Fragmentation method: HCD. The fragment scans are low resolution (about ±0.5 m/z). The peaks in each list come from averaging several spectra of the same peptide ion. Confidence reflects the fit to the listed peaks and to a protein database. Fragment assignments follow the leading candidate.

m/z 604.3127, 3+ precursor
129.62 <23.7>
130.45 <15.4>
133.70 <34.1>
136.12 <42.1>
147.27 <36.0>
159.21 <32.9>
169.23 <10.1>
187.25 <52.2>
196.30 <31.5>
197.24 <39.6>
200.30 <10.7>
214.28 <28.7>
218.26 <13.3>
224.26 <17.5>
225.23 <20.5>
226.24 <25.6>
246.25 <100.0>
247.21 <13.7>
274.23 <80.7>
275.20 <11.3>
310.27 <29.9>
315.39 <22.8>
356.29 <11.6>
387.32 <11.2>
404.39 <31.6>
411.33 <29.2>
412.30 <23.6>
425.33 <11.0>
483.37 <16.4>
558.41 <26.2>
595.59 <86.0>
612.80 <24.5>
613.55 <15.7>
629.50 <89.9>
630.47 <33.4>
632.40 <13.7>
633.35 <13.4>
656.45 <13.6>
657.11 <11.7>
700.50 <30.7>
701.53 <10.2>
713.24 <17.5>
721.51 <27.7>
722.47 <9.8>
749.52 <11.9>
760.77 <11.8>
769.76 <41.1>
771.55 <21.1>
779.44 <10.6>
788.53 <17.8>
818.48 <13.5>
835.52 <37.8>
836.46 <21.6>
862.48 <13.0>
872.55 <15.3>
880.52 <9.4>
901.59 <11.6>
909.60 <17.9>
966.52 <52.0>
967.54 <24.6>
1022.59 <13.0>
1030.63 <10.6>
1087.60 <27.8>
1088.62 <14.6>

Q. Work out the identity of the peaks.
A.
147.27 → y1 +K
218.26 → y2 +A
404.39 → y3 +W
629.50 → y5 +PQ
315.39 → y5^2
700.50 → y6 +A
771.55 → y7 +A
872.55 → y8 +T
1030.63 → y10 +SA
1087.60 → y11 +G
612.80 → y12^2 +H
656.45 → y13^2 +S
713.24 → y14^2 +L
769.76 → y15^2 +I
862.48 → y16^2 +W
274.23 → b2 +SW
387.32 → b3 +I
200.30 → y2-H2O
1022.59 → b10-H2O
788.53 → b15-H2O^2
246.25 → a2
159.21 → imm W
630.47 → y5 isotope
701.53 → y6 isotope
1088.62 → y11 isotope

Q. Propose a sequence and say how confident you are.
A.
- SWILSHGSATAAPQWAK [high, 99%]

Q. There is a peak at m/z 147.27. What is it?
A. The ion at m/z 147.27 is y1, corresponding to the last residue (K), charge 1+.

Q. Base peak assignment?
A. You are looking at a2 at m/z 246.25, which corresponds to the first 2 residues (SW), charge 1+, minus CO.